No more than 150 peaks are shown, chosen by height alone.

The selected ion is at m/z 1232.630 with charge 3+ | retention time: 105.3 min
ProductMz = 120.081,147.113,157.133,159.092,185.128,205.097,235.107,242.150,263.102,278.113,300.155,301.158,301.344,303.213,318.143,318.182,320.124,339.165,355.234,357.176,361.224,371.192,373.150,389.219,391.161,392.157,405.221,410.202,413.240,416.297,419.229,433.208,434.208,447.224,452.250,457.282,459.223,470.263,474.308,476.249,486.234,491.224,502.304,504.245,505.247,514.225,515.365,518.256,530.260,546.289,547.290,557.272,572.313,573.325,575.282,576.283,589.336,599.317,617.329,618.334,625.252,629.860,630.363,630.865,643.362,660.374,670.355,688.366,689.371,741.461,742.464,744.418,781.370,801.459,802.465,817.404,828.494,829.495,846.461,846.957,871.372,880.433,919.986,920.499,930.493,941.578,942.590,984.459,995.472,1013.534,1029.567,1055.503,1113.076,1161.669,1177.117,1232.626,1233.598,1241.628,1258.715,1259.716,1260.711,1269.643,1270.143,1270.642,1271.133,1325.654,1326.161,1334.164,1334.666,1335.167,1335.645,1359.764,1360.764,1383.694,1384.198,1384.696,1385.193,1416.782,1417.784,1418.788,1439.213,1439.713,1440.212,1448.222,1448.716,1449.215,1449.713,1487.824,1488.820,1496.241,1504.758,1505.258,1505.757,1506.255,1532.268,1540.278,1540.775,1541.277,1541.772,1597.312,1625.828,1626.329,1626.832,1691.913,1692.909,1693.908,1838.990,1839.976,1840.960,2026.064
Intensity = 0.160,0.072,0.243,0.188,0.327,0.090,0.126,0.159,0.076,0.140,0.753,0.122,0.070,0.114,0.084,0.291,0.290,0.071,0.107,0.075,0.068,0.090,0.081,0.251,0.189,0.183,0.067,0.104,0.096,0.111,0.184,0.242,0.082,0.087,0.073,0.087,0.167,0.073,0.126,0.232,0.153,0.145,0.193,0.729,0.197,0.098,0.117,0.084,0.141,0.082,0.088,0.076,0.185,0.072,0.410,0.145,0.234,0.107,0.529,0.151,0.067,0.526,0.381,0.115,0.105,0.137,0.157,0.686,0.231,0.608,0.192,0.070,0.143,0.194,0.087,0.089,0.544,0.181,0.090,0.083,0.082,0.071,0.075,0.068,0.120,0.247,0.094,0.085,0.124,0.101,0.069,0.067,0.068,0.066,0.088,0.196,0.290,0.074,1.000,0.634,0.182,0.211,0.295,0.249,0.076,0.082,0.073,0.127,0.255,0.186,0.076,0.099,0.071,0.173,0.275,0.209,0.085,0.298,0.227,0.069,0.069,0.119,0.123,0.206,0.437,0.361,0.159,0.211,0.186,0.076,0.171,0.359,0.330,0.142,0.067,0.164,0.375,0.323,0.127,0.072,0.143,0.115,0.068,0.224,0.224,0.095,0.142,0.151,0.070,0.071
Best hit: LADFGLAIEVEGEQQAWFGFAGTPGYLSPEVLRK (0.99)
Modifications: none; Matched intensity: 78%; Bond coverage: 24 of 33; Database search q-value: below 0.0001; Source protein: Calcium/calmodulin-dependent protein kinase type II subunit alpha (Camk2a, P11798); Protein positions: 154-187
Interpreted peaks: {"147.113": "y1", "303.213": "y2", "416.297": "y3", "515.365": "y4", "741.461": "y6", "828.494": "y7", "941.578": "y8", "1161.669": "y10", "1258.715": "y11", "629.860": "y11++", "1359.764": "y12", "1416.782": "y13", "1487.824": "y14", "744.418": "y14++", "1691.913": "y16", "846.461": "y16++", "1838.990": "y17", "919.986": "y17++", "1269.643": "y23++", "1334.164": "y24++", "1383.694": "y25++", "1448.222": "y26++", "1504.758": "y27++", "1540.278": "y28++", "185.128": "b2", "300.155": "b3", "447.224": "b4", "504.245": "b5", "617.329": "b6", "688.366": "b7", "930.493": "b9", "1029.567": "b10", "1325.654": "y24-NH3++", "1439.213": "y26-H2O++", "1496.241": "y27-NH3++", "486.234": "b5-H2O", "599.317": "b6-H2O", "670.355": "b7-H2O", "157.133": "a2", "419.229": "a4", "476.249": "a5", "589.336": "a6", "660.374": "a7", "1232.626": "precursor+++", "205.097": "internal-FG", "235.107": "internal-DF-CO", "242.150": "internal-GLA", "263.102": "internal-DF", "318.143": "internal-PGY", "318.182": "internal-FGL", "320.124": "internal-DFG", "355.234": "internal-GLAI", "389.219": "internal-FGLA", "391.161": "internal-ADFG", "413.240": "internal-AIEV", "433.208": "internal-DFGL", "120.081": "F immonium", "159.092": "W immonium", "301.158": "b3 iso1", "434.208": "internal-DFGL iso1", "505.247": "b5 iso1", "618.334": "b6 iso1", "630.363": "y11++ iso1", "630.865": "y11++ iso2", "689.371": "b7 iso1", "742.464": "y6 iso1", "829.495": "y7 iso1", "846.957": "y16++ iso1", "1259.716": "y11 iso1", "1260.711": "y11 iso2", "1270.143": "y23++ iso1", "1270.642": "y23++ iso2", "1271.133": "y23++ iso3", "1326.161": "y24-NH3++ iso1", "1334.666": "y24++ iso1", "1335.167": "y24++ iso2", "1360.764": "y12 iso1", "1384.198": "y25++ iso1", "1384.696": "y25++ iso2", "1385.193": "y25++ iso3", "1417.784": "y13 iso1", "1418.788": "y13 iso2", "1439.713": "y26-H2O++ iso1", "1440.212": "y26-H2O++ iso2", "1448.716": "y26++ iso1", "1449.215": "y26++ iso2", "1449.713": "y26++ iso3", "1488.820": "y14 iso1", "1505.258": "y27++ iso1", "1505.757": "y27++ iso2", "1506.255": "y27++ iso3", "1540.775": "y28++ iso1", "1541.277": "y28++ iso2", "1541.772": "y28++ iso3", "1692.909": "y16 iso1", "1693.908": "y16 iso2"}

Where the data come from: The sample was prepared from Mus musculus. The digesting enzyme was trypsin. Setup: Q Exactive HF, HCD.